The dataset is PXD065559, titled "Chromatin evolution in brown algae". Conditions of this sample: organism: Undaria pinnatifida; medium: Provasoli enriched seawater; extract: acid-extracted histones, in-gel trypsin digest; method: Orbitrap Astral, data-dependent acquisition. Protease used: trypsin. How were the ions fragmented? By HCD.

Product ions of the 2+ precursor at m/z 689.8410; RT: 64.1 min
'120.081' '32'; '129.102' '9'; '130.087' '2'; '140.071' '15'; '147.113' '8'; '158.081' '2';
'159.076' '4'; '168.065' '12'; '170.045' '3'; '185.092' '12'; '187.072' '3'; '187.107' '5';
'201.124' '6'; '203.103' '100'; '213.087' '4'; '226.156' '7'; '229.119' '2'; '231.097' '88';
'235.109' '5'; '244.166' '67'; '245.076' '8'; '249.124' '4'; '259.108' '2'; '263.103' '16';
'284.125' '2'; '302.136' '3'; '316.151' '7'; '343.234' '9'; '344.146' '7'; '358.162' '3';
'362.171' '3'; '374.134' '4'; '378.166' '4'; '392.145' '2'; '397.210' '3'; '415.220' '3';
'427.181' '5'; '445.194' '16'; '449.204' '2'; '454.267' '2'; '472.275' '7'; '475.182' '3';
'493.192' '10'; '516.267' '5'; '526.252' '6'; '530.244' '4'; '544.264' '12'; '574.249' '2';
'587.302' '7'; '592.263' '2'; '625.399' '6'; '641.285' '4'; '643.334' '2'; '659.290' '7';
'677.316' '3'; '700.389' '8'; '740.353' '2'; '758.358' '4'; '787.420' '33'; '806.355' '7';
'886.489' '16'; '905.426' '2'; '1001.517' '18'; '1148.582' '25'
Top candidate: TEFDVSLDEVPK
ID confidence: confident
Mods: none
Calculated monoisotopic mass: 1377.6664 Da
Bonds covered: 10 of 11
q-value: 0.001
Neutral mass: 1377.667 Da
Peak identities:
m/z 120.081: immonium F
m/z 129.102: y1-H2O
m/z 130.087: y1-NH3
m/z 147.113: y1
m/z 187.107: internal VS
m/z 201.124: internal SL
m/z 203.103: a2
m/z 213.087: b2-H2O
m/z 226.156: y2-H2O
m/z 229.119: internal LD
m/z 231.097: b2
m/z 235.109: internal FD-CO
m/z 244.166: y2
m/z 245.076: internal DE
m/z 263.103: internal FD
m/z 284.125: internal DVS-H2O
m/z 302.136: internal DVS
m/z 316.151: internal SLD
m/z 343.234: y3
m/z 344.146: internal DEV
m/z 358.162: internal LDE
m/z 362.171: internal FDV
m/z 374.134: internal EFD-H2O
m/z 378.166: b3
m/z 392.145: internal EFD
m/z 415.220: internal DVSL
m/z 445.194: internal SLDE
m/z 449.204: internal FDVS
m/z 454.267: y4-H2O
m/z 472.275: y4
m/z 475.182: b4-H2O
m/z 493.192: b4
m/z 574.249: b5-H2O
m/z 587.302: y5
m/z 592.263: b5
m/z 700.389: y6
m/z 787.420: y7
m/z 886.489: y8
m/z 1001.517: y9
m/z 1148.582: y10